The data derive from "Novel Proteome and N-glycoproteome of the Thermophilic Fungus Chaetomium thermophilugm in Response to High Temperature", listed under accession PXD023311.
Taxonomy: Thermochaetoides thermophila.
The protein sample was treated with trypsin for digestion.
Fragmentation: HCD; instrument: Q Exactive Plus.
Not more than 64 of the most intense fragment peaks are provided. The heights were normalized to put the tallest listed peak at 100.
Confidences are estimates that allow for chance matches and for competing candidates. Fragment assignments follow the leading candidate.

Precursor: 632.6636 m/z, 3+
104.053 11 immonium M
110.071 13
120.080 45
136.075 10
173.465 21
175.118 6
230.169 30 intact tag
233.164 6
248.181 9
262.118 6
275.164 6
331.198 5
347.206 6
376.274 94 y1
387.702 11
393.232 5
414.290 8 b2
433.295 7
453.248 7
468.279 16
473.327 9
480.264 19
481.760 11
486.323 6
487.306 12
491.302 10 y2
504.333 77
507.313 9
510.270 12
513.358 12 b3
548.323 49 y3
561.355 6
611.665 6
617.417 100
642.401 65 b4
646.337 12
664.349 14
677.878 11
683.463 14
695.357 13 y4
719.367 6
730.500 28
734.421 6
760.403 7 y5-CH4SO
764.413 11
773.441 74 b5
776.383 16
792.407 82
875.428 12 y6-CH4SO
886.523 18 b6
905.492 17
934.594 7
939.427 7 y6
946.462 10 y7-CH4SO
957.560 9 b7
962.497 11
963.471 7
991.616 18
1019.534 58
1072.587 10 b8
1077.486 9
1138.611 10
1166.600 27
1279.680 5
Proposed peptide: [TMT6plex]-ALVEMLADEM[Oxidation]GDK[TMT6plex] (0.99)
Molecular formula: C75[13C]8H140N16[15N]2O27S2
Precursor error: -5.1 ppm
Matched intensity: 35%
Backbone bonds with an ion: 11 of 12
Protein's organism: Chaetomium thermophilum
Apparently also in the isolation window: [TMT6plex]-YSPSQIGGFILQK[TMT6plex], 3+, precursor 632.70. Ions: b2 480.264, y2 504.333, y3 617.417, b4 664.349, y4 730.500, b5 792.407, b6 905.492, y6 934.594, y7 991.616, b8 1019.534, b9 1166.600, b10 1279.680